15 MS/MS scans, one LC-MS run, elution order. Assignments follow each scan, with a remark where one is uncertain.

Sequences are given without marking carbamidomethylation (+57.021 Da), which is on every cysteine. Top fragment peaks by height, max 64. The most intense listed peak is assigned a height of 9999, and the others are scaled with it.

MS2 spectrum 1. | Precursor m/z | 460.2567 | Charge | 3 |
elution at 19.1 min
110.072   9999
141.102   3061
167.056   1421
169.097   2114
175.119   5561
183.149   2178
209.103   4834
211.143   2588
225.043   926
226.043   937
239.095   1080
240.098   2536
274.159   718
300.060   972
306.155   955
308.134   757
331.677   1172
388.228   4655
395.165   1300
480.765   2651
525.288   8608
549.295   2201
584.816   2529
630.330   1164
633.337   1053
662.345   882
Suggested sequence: LPAHATIETGGRR (prob. 0.90)
Theoretical neutral mass: 1377.7477 Da
Share of listed intensity explained: 59%
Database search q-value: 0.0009
Observed mass: 1377.748 Da
Marked peaks: 110.072 (imm. H), 175.119 (y1), 209.103 (internal AH), 141.102 (internal PA-CO), 480.765 (y9++), 211.143 (b2), 584.816 (y11++), 549.295 (y10++), 183.149 (a2), 169.097 (internal PA), 633.337 (y12++), 306.155 (internal PAH)

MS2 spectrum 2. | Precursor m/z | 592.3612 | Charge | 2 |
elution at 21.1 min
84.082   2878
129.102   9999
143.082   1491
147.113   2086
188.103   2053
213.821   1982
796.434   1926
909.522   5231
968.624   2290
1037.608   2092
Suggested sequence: NTPDRLVLKK (prob. 0.90)
Theoretical neutral mass: 1182.7085 Da
Share of listed intensity explained: 89%
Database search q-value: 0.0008
Observed mass: 1182.708 Da
Marked peaks: 129.102 (y1-H2O), 909.522 (b8), 84.082 (imm. K-NH3), 968.624 (y8), 1037.608 (b9), 147.113 (y1), 188.103 (a2), 796.434 (b7)

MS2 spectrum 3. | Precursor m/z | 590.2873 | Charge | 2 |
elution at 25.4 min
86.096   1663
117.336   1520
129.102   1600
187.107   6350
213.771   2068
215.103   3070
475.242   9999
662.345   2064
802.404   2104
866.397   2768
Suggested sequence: DVVGM[Oxidation]AQTGTGK (prob. 0.90)
Theoretical neutral mass: 1178.5601 Da
Share of listed intensity explained: 54%
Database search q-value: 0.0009
Observed mass: 1178.560 Da
Marked peaks: 187.107 (a2), 215.103 (b2), 866.397 (y9), 802.404 (y9-CH4SO), 662.345 (y7), 129.102 (y1-H2O)

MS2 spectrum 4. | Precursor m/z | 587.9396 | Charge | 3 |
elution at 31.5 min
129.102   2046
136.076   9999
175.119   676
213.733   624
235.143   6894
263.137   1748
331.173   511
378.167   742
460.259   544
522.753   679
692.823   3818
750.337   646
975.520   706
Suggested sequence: YVDPAGDTAPEADRER (prob. 0.90)
Theoretical neutral mass: 1760.7966 Da
Share of listed intensity explained: 87%
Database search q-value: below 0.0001
Observed mass: 1760.797 Da
Marked peaks: 136.076 (imm. Y), 235.143 (a2), 692.823 (y13++), 263.137 (b2), 378.167 (b3), 522.753 (y9++), 175.119 (y1), 750.337 (y14++), 460.259 (y3)

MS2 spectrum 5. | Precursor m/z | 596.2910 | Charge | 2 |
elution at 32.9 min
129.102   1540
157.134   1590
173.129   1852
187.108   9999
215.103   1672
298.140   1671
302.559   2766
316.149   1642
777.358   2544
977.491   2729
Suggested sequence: DVTVEATEEAK (prob. 0.90)
Theoretical neutral mass: 1190.5667 Da
Share of listed intensity explained: 78%
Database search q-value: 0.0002
Observed mass: 1190.567 Da
Marked peaks: 187.108 (a2), 977.491 (y9), 777.358 (y7), 215.103 (b2), 298.140 (b3-H2O), 316.149 (b3), 129.102 (y1-H2O)

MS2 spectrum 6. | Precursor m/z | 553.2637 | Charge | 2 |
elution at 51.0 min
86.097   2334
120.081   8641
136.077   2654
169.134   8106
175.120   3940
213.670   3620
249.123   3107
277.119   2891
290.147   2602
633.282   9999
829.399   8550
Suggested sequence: FEPVLDDDR (prob. 0.50); alternatively FEPVIDDDR (prob. 0.50)
Leucine and isoleucine cannot be told apart here.
Observed mass: 1104.513 Da
Marked peaks under the best match: 633.282 (y5), 120.081 (imm. F), 829.399 (y7), 175.120 (y1), 249.123 (a2), 277.119 (b2), 290.147 (y2), 86.097 (imm. L/I)

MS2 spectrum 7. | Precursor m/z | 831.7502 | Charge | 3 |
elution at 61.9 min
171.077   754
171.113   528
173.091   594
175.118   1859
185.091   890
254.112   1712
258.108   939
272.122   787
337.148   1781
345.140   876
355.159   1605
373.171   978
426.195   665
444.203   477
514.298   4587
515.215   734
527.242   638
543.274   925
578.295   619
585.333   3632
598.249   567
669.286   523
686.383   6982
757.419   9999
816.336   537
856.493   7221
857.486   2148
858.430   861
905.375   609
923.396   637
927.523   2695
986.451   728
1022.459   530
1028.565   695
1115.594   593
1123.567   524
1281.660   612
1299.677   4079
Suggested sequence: unknown
Observed mass: 2492.229 Da

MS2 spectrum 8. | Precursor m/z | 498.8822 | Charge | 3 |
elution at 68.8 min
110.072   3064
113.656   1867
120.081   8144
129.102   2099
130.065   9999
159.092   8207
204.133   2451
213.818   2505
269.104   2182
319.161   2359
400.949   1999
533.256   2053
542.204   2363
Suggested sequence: HMGTDWSFDVDGK (prob. 0.90)
Theoretical neutral mass: 1493.6245 Da
Share of listed intensity explained: 67%
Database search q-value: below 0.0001
Observed mass: 1493.625 Da
Marked peaks: 159.092 (imm. W), 120.081 (imm. F), 110.072 (imm. H), 204.133 (y2), 542.204 (b5), 319.161 (y3), 269.104 (b2), 129.102 (y1-H2O), 533.256 (y5)

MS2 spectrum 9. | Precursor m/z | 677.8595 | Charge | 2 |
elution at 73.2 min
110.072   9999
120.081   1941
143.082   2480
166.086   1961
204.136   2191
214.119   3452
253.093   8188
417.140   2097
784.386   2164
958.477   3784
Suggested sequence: HDIALTLGSGWGK (prob. 0.60)
Observed mass: 1353.704 Da
Marked peaks: 110.072 (imm. H), 253.093 (b2), 204.136 (y2)

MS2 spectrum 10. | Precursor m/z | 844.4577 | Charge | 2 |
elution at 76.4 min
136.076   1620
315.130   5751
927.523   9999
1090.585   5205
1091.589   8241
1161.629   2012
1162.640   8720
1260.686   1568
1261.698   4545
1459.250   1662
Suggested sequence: AGGEIVAYPVVETVQR (prob. 0.90)
Theoretical neutral mass: 1686.8941 Da
Share of listed intensity explained: 53%
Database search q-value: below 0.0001
Observed mass: 1686.901 Da
Marked peaks: 927.523 (y8), 315.130 (b4), 1090.585 (y9), 1161.629 (y10), 136.076 (imm. Y), 1260.686 (y11)

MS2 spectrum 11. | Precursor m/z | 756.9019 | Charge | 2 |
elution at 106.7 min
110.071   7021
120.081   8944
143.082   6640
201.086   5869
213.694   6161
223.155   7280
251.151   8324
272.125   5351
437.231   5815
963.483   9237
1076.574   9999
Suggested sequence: WIHLVDLDAAFGR (prob. 0.60)
Observed mass: 1511.789 Da
Marked peaks: 1076.574 (y10), 963.483 (y9), 120.081 (imm. F), 251.151 (internal IH), 223.155 (internal IH-CO), 110.071 (imm. H), 143.082 (internal AA), 437.231 (b3)

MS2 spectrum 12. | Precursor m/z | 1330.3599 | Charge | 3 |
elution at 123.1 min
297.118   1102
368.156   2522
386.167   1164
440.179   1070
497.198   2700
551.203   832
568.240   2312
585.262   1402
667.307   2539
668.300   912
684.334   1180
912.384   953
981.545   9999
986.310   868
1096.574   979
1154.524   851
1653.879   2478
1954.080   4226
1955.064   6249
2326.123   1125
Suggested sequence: QANAEAVPEVEADAAELEVVPGIHLIQVDPNTIVANPR (prob. 0.60)
Observed mass: 3988.058 Da
Marked peaks: 981.545 (y9), 1954.080 (y18), 497.198 (b5-NH3), 667.307 (b7-NH3), 368.156 (b4-NH3), 568.240 (b6-NH3), 585.262 (b6), 684.334 (b7), 386.167 (internal ANAE), 297.118 (b3-NH3), 1096.574 (y10)

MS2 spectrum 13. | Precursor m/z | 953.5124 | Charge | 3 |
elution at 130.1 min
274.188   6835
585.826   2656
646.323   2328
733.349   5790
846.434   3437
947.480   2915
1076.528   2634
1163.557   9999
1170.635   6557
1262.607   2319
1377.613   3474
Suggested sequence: TSAALEKAEVAVVVLDVSETISEQDVR (prob. 0.90)
Theoretical neutral mass: 2857.4920 Da
Share of listed intensity explained: 93%
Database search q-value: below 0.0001
Observed mass: 2857.515 Da
Marked peaks: 1163.557 (y10), 274.188 (y2), 1170.635 (b12), 733.349 (y6), 846.434 (y7), 947.480 (y8), 585.826 (b12++), 1076.528 (y9), 646.323 (y5), 1262.607 (y11)

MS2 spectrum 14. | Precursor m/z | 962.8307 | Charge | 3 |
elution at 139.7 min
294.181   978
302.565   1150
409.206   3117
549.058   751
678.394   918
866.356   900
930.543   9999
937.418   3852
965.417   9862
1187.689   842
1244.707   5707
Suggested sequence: DAMRDGYGVPPVDLGVGGSIPFIADLVR (prob. 0.60)
Observed mass: 2885.470 Da
Marked peaks: 930.543 (y8), 965.417 (b9), 1244.707 (y12), 294.181 (internal VPP), 866.356 (b8), 1187.689 (y11)

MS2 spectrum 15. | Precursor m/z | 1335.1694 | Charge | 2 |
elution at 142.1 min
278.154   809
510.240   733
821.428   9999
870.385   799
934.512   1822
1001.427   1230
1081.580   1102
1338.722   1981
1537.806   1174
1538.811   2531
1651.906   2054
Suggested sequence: ALDDATAETMLAQGTVFIPTLTMMK (prob. 0.90)
Theoretical neutral mass: 2668.3162 Da
Share of listed intensity explained: 81%
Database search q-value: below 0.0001
Observed mass: 2668.324 Da
Marked peaks: 821.428 (y7), 1338.722 (y12), 934.512 (y8), 1001.427 (b10-H2O), 1537.806 (y14), 1081.580 (y9), 278.154 (y2), 870.385 (b9-H2O), 510.240 (y4)

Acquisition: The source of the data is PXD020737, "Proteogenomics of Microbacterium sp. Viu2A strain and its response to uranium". The material is from Microbacterium sp. Shotgun proteomics of the bacterium Microbacterium sp. Viu2A exposed to 10 µM uranyl nitrate versus an unexposed control. Cells were sampled 30 min, 4 h and 24 h after exposure, and proteins were identified against a database derived from the strain's complete genome. Conditions of this sample: strain: Viu2A. Proteins were proteolysed with trypsin. Instrument for these spectra: Q Exactive HF.